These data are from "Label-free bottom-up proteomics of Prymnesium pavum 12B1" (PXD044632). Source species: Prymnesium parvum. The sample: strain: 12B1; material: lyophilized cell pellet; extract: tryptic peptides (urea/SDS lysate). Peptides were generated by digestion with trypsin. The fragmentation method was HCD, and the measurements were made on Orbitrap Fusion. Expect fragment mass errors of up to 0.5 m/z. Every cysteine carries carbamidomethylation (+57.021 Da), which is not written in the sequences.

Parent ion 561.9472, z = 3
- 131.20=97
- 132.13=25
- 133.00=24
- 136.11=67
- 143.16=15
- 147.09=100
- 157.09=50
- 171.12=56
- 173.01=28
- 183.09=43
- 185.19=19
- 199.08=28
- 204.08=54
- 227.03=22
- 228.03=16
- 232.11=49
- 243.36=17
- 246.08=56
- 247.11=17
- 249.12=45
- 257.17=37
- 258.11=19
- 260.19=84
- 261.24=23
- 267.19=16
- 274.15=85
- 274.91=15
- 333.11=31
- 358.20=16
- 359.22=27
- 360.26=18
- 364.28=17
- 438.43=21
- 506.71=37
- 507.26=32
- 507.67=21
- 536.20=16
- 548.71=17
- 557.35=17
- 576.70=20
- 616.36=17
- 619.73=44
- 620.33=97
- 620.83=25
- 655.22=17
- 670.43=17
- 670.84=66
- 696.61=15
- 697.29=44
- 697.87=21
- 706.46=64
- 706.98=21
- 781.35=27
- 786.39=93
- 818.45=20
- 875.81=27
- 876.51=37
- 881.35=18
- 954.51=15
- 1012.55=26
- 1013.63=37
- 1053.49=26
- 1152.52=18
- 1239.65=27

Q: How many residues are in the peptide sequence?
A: Residue count: 16.

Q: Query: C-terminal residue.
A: The residue is lysine (K).

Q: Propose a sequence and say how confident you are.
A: LCATPEHGSDSAVVLK [confident]

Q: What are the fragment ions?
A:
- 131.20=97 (?)
- 132.13=25 (?)
- 133.00=24 (?)
- 136.11=67 (?)
- 143.16=15 (?)
- 147.09=100 (y1)
- 157.09=50 (?)
- 171.12=56 (?)
- 173.01=28 (?)
- 183.09=43 (?)
- 185.19=19 (?)
- 199.08=28 (?)
- 204.08=54 (?)
- 227.03=22 (?)
- 228.03=16 (?)
- 232.11=49 (?)
- 243.36=17 (?)
- 246.08=56 (a2)
- 247.11=17 (?)
- 249.12=45 (?)
- 257.17=37 (?)
- 258.11=19 (?)
- 260.19=84 (y2)
- 261.24=23 (?)
- 267.19=16 (?)
- 274.15=85 (b2)
- 274.91=15 (?)
- 333.11=31 (?)
- 358.20=16 (?)
- 359.22=27 (y3)
- 360.26=18 (?)
- 364.28=17 (?)
- 438.43=21 (y9++)
- 506.71=37 (y10++)
- 507.26=32 (?)
- 507.67=21 (?)
- 536.20=16 (?)
- 548.71=17 (?)
- 557.35=17 (?)
- 576.70=20 (?)
- 616.36=17 (y6)
- 619.73=44 (y12++)
- 620.33=97 (?)
- 620.83=25 (?)
- 655.22=17 (?)
- 670.43=17 (?)
- 670.84=66 (y13++)
- 696.61=15 (?)
- 697.29=44 (?)
- 697.87=21 (?)
- 706.46=64 (?)
- 706.98=21 (?)
- 781.35=27 (a7)
- 786.39=93 (?)
- 818.45=20 (y8)
- 875.81=27 (?)
- 876.51=37 (?)
- 881.35=18 (?)
- 954.51=15 (?)
- 1012.55=26 (y10)
- 1013.63=37 (?)
- 1053.49=26 (?)
- 1152.52=18 (?)
- 1239.65=27 (?)

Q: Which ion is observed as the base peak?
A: m/z: 147.09 | Ion: y1 | Description: the last residue (K), charge 1+